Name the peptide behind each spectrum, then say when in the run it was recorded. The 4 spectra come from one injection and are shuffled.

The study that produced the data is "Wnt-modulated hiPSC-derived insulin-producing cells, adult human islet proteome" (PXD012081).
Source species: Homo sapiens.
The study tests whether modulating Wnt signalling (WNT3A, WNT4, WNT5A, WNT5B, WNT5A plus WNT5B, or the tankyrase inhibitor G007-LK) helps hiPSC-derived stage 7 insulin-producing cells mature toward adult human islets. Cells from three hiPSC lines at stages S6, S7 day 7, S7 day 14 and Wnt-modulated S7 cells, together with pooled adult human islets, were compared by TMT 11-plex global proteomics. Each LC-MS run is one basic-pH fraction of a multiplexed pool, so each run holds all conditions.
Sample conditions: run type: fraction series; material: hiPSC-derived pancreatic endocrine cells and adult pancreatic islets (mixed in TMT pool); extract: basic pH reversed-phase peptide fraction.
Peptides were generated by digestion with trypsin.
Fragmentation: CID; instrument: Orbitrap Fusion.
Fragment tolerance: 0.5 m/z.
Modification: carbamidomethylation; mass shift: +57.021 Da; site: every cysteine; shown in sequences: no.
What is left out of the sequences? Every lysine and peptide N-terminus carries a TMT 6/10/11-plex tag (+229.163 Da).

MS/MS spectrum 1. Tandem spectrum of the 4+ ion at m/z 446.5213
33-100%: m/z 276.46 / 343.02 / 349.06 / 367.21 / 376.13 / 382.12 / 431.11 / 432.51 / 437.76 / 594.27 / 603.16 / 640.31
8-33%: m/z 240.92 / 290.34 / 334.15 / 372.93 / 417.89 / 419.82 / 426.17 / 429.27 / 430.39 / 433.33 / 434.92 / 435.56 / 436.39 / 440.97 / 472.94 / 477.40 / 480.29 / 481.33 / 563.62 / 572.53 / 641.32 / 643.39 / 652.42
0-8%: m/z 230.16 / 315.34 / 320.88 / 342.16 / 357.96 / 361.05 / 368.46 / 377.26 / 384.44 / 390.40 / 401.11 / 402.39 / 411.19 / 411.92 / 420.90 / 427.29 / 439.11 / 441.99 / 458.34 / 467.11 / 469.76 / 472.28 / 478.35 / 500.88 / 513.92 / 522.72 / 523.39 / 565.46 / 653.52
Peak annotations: 376.13: y1; 603.16: y9^2; 367.21: b1; 382.12: b9^3; 640.31: y3; 349.06: b8^3; 290.34: b3^2; 480.29: b2; 436.39: b10^3; 477.40: y2; 435.56: y10^3; 641.32: y3 13C; 572.53: b9^2; 240.92: b2^2; 652.42: y10^2; 481.33: b2 13C; 478.35: y2 13C; 377.26: y1 13C
Proposed peptide: HLVGGLHTVYTK, 0.98
tR = 42.5 min

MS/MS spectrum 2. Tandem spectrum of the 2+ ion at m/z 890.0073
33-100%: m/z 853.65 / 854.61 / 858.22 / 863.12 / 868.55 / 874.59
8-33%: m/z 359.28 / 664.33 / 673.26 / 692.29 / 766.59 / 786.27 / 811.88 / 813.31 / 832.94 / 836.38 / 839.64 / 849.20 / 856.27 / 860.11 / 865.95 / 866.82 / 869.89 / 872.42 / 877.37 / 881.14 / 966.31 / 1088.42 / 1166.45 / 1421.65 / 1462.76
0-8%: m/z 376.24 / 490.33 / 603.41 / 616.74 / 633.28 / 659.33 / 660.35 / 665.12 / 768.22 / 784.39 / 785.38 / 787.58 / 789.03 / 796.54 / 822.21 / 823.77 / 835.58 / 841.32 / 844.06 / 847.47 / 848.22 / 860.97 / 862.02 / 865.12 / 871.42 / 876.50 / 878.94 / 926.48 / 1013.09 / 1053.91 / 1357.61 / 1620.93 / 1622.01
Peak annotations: 853.65: y5; 836.38: y5-NH3; 881.14: prec-H2O^2; 1462.76: y11; 813.31: b6; 966.31: y6; 1166.45: y8; 766.59: y4; 359.28: y1-NH3; 785.38: a6; 926.48: b7; 603.41: y3; 376.24: y1; 490.33: y2
Proposed peptide: SPAQAELSYLNK, 0.99
tR = 89.3 min

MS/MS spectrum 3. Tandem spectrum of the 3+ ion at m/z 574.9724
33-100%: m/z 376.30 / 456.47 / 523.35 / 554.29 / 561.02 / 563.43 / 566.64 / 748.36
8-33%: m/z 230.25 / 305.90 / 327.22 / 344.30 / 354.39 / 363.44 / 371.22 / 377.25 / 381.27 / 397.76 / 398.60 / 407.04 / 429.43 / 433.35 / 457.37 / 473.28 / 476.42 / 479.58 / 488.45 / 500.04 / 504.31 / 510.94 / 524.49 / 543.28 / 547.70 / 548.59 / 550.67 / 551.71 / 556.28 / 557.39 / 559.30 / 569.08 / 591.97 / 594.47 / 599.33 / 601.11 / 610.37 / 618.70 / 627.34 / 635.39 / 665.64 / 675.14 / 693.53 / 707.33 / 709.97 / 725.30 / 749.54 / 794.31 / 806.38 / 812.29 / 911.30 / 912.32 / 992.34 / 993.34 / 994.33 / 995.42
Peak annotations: 376.30: y1; 748.36: b4; 456.47: b5^2; 523.35: y2; 601.11: b8^2 or y8^2; 557.39: b7^2; 749.54: b4 13C; 488.45: y6^2; 610.37: y3; 500.04: b6^2; 635.39: b3; 377.25: y1 13C; 524.49: y2 13C; 725.30: y4; 707.33: y4-H2O; 504.31: b2-H2O; 569.08: prec-H2O^3
Proposed peptide: EYILYSDSM(ox)K, 0.99
tR = 70.0 min

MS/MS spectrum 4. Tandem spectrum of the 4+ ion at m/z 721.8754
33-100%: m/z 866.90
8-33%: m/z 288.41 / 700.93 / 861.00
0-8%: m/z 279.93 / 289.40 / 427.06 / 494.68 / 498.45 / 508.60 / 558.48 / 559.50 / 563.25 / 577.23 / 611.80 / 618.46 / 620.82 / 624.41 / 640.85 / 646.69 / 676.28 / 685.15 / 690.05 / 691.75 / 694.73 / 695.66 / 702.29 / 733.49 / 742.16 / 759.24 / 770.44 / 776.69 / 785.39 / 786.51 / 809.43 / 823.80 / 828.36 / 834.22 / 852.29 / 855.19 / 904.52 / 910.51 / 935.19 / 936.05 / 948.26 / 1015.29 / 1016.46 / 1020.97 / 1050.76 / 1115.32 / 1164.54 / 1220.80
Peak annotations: 866.90: y13^2 or b18^3; 288.41: y2; 700.93: b13^3; 776.69: y17^3; 702.29: y10^2; 742.16: b10^2; 685.15: b9^2; 759.24: y11^2; 1164.54: y17^2; 823.80: y12^2; 785.39: y7; 1050.76: b13^2; 508.60: b6^2; 558.48: b3; 786.51: y7 13C
Proposed peptide: RGDFFYHSENPKYPEVGDLR, 0.99
tR = 83.1 min